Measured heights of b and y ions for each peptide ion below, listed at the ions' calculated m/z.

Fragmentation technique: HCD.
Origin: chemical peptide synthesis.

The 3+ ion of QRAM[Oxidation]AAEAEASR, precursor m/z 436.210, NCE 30
175.1190 26 y1
252.1234 53 b4^2
262.1510 16 y2
287.6419 40 b5^2
323.1605 12 b6^2
333.1881 56 y3
356.2041 8 b3
387.6818 4 b7^2
462.2307 53 y4
503.2395 26 b4
533.2678 100 y5
574.2766 65 b5
645.3137 36 b6
662.3104 94 y6
733.3475 10 y7
774.3563 27 b7
845.3934 7 b8

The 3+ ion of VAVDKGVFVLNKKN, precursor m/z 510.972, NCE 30
133.0608 12 y1
171.1128 81 b2
261.1557 27 y2
308.6925 15 y5^2
358.2267 8 y6^2
385.2082 8 b4
389.2507 12 y3
408.7343 4 b8^2
431.7609 12 y7^2
458.2686 8 b9^2
503.2936 46 y4
509.8058 8 y9^2
513.3031 12 b5
570.3246 23 b6
571.8320 15 b11^2
573.8533 38 y10^2
616.3777 62 y5
631.3668 50 y11^2
669.3930 35 b7
680.9010 85 y12^2
715.4461 23 y6
716.4196 100 y13^2
816.4614 35 b8
862.5145 23 y7
915.5298 15 b9
1018.6044 15 y9

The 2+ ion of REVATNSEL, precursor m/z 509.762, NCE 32
132.1019 59 y1
261.1445 6 y2
286.1510 5 b2
348.1765 6 y3
379.6932 21 b7^2
385.2194 20 b3
456.2565 50 b4
557.3042 51 b5
671.3471 100 b6
758.3792 78 b7
887.4218 84 b8

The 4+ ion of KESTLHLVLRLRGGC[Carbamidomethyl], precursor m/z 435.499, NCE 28
179.0485 100 y1
236.0699 10 y2
240.1308 2 y6^3
258.1448 6 b2
345.1768 4 b3
348.6874 5 b6^2
394.2292 36 y10^3
416.2345 4 y7^2
431.9239 7 y11^3
446.2245 3 b4
454.7636 8 b8^2
465.6065 4 y12^3
465.7687 27 y8^2
494.6172 23 y13^3
511.3057 59 b9^2
522.3108 89 y9^2
537.6313 18 y14^3
559.3086 7 b5
562.2766 1 y5
589.3562 17 b10^2
590.8402 46 y10^2
647.3823 12 y11^2
696.3675 1 b6
697.9061 11 y12^2
741.4221 4 y13^2
1021.6041 15 b9

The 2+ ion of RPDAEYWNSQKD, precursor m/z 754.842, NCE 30
254.1611 27 b2
262.1397 100 y2
369.1881 54 b3
390.1983 12 y3
440.2252 12 b4
459.7089 7 b7^2
477.2303 29 y4
516.7303 16 b8^2
560.2463 29 b9^2
569.2678 44 b5
591.2733 15 y5
732.3311 81 b6
777.3526 11 y6
918.4105 61 b7
940.4159 5 y7
1032.4534 73 b8
1119.4854 47 b9
1140.4956 13 y9
1247.5439 100 b10
1255.5226 10 y10
1352.5753 4 y11